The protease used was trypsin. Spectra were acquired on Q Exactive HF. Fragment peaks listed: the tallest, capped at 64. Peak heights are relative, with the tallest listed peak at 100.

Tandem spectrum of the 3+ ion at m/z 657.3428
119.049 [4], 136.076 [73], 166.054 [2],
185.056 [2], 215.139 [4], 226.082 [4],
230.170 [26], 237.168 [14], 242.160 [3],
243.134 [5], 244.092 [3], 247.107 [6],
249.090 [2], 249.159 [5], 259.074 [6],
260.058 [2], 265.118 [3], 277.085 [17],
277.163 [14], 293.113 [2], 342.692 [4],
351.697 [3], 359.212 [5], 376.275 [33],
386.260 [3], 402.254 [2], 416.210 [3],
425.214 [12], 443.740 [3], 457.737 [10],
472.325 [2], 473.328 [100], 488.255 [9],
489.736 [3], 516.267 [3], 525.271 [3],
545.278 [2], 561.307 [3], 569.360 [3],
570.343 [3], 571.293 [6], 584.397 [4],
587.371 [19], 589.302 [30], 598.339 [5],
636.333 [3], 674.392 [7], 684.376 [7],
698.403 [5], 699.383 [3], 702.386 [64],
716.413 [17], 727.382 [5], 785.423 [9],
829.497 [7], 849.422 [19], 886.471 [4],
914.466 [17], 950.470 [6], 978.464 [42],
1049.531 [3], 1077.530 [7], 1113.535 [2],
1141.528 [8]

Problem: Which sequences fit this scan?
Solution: (tmt)-EETLM(ox)EYLENPK(tmt) (0.99)

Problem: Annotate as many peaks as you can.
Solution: 376.275 y(1); 473.328 y(2); 237.168 y(2)++; 587.371 y(3); 716.413 y(4); 829.497 y(5); 561.307 y(7)++; 359.212 b(1); 488.255 b(2); 589.302 b(3); 702.386 b(4); 849.422 b(5); 978.464 b(6); 1141.528 b(7); 569.360 y(3)-H2O; 570.343 y(3)-NH3; 698.403 y(4)-H2O; 699.383 y(4)-NH3; 571.293 b(3)-H2O; 684.376 b(4)-H2O; 785.423 b(5)-CH4SO; 914.466 b(6)-CH4SO; 1077.530 b(7)-CH4SO; 674.392 a(4); 950.470 a(6); 1113.535 a(7); 215.139 TL internal; 226.082 EN-H2O internal; 243.134 LE internal; 244.092 EN internal; 249.090 M(ox)E-CO internal; 259.074 M(ox)E-H2O internal; 265.118 EY-CO internal; 277.085 M(ox)E internal; 293.113 EY internal; 136.076 Imm-Y; 230.170 whole tag

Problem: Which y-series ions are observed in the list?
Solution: y1, y2, y3, y4, y5 and y7.